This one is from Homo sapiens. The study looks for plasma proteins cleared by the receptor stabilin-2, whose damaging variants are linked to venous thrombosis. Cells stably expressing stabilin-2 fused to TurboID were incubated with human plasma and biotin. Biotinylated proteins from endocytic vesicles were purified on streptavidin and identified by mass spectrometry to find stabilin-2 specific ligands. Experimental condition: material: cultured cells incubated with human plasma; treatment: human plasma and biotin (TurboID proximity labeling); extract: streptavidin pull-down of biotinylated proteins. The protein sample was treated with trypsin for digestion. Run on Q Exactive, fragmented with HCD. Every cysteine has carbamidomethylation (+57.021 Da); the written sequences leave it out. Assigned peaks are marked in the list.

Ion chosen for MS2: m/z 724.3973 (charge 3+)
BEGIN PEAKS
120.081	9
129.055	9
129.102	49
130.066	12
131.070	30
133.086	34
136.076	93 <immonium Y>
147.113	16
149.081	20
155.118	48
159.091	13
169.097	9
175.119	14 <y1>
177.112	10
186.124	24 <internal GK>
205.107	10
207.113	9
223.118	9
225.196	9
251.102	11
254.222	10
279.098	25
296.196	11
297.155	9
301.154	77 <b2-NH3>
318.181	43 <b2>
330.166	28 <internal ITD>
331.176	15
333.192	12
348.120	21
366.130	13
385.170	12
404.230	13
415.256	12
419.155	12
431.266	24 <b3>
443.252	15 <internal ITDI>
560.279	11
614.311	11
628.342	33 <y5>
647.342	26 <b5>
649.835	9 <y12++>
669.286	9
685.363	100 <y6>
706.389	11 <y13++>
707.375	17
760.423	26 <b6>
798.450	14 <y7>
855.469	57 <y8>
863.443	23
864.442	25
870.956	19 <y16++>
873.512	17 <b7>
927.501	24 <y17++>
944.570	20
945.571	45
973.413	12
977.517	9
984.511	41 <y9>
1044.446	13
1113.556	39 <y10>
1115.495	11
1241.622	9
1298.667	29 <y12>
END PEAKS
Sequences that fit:
  (+26)-YKITDIIGKEEGIGPENLR - 0.80
  other - 0.20
Observed mass: 2170.170 Da